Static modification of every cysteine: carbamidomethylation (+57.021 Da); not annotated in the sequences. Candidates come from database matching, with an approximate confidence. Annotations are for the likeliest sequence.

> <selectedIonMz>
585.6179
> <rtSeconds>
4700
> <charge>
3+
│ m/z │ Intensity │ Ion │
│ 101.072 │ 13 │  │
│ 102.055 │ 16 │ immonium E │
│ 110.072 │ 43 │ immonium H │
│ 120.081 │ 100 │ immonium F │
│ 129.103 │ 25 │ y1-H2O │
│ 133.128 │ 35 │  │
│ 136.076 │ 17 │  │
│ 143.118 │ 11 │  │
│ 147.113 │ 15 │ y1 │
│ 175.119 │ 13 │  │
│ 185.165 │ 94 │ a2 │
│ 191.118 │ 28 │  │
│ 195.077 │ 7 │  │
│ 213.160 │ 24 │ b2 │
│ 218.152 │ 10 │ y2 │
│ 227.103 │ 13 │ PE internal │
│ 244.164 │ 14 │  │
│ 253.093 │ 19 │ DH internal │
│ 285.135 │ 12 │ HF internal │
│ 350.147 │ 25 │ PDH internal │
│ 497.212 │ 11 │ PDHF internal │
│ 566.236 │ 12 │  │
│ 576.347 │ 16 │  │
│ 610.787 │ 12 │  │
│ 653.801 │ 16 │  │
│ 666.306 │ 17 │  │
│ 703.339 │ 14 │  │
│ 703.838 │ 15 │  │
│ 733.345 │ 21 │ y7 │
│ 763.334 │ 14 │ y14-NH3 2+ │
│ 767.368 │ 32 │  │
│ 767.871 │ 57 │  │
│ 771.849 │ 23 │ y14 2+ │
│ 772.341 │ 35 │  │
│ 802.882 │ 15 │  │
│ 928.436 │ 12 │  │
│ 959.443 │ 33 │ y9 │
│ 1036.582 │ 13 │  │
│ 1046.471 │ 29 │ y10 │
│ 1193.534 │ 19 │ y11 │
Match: VLPDHFSPENANDTAK
How sure: good, 90%
Modified residues: none; Formula: C76H115N21O27; Calculated mass: 1753.8271 Da; Mass error: +2.7 ppm; Bond coverage: 7 of 15; Protein: VPS35 endosomal protein-sorting factor-like (VPS35L, Q7Z3J2); Residues: 259-274; Organism: Homo sapiens; Neutral mass: 1753.832 Da; Order taken from the database: V1-L2, P3-H5, P8-E9, N10-T14

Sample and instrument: Organism of origin: Homo sapiens. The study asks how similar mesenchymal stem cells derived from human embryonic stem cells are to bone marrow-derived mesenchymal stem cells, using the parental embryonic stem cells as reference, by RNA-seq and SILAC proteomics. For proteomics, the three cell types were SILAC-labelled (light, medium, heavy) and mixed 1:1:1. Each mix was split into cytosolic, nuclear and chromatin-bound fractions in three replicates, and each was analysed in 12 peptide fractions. Fragmentation | HCD.